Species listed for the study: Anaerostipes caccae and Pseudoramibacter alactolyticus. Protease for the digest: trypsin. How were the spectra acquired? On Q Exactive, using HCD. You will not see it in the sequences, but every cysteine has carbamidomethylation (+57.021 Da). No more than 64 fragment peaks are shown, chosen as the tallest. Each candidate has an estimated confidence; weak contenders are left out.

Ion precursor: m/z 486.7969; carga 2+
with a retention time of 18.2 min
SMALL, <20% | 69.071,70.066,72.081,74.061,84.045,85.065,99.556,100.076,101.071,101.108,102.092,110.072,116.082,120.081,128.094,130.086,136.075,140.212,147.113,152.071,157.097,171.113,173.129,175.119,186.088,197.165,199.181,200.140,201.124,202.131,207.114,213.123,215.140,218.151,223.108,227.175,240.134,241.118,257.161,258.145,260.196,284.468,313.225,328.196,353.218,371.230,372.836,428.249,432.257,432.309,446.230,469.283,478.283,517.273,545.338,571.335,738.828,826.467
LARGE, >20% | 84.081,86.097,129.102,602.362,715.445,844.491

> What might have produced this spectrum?
KEIGISAVR [99%]

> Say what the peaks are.
Imm-V: 72.08
Imm-E-H2O: 84.05
Imm-K-NH3: 84.08
Imm-L/I: 86.10
a(1)+: 101.11
int. IG: 171.11
int. IS-CO: 173.13
y(1)+: 175.12
int. IS: 201.12
b(2)-H2O+: 240.13
b(2)-NH3+: 241.12
y(2)-NH3+: 257.16
b(2)+: 258.15
y(3)-NH3+: 328.20
b(3)-H2O+: 353.22
b(3)+: 371.23
b(4)+: 428.25
y(4)+: 432.26
parent-NH3++: 478.28
y(5)+: 545.34
y(6)+: 602.36
y(7)+: 715.45
y(8)+: 844.49

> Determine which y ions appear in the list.
y1, y4, y5, y6, y7 and y8.

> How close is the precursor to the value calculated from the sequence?
That is an error of +2.9 ppm, since the calculated m/z is 486.7955.

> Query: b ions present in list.
b2, b3 and b4.